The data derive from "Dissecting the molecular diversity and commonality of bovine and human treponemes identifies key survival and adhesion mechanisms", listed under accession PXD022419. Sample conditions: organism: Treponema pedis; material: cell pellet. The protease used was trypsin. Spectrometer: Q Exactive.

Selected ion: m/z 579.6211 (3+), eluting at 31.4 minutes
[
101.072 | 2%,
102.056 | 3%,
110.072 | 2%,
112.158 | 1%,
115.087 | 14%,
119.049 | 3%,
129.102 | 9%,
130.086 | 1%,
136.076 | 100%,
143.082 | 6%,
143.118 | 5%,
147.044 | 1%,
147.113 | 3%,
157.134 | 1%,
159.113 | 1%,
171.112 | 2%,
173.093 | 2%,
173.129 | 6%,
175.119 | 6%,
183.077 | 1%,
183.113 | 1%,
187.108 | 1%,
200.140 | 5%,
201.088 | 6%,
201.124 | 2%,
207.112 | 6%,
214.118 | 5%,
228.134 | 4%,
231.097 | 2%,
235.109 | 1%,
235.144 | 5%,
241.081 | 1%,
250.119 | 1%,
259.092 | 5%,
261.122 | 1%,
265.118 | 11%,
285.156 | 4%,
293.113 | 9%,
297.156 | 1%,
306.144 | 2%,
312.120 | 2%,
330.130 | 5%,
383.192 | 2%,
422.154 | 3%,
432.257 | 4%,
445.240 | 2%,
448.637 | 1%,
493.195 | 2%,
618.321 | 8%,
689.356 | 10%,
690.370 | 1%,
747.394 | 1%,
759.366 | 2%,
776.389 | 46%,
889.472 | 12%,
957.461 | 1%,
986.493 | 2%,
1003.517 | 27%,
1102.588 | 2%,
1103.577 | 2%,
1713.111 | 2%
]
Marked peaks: immonium E (102.06) | a2 (115.09) | immonium Y (136.08) | b2 (143.08) | internal-AV-CO (143.12) | internal-AV (171.11) | internal-EA-CO (173.09) | internal-IS-CO (173.13) | y1 (175.12) | internal-EA-H2O (183.08) | internal-IS-H2O (183.11) | internal-NI-CO (200.14) | internal-EA (201.09) | internal-IS (201.12) | internal-AY-CO (207.11) | internal-VN (214.12) | internal-NI (228.13) | internal-EE-CO (231.10) | internal-AY (235.11) | internal-EE-H2O (241.08) | internal-EE (259.09) | internal-YE-CO (265.12) | internal-AVN (285.16) | internal-YE (293.11) | b3 (306.14) | internal-EEA-H2O (312.12) | internal-EEA (330.13) | internal-YEE (422.15) | y3 (432.26) | y8++ (445.24) | internal-AYEE (493.20) | y5 (618.32) | y6 (689.36) | y7-NH3 (759.37) | y7 (776.39) | y8 (889.47) | y9-NH3 (986.49) | y9 (1003.52) | y10 (1102.59)
Assignment: AAYEEAVNISAGEKER, secure, 99%
Modifications: none; Share of listed intensity explained: 88%; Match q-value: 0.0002; From protein: Band 7 protein (TPE_0773, S6A861); Location: 193-208; Measured neutral mass: 1735.841 Da; Order not shown by the fragments: E4-A6, G12-E13, K14-E15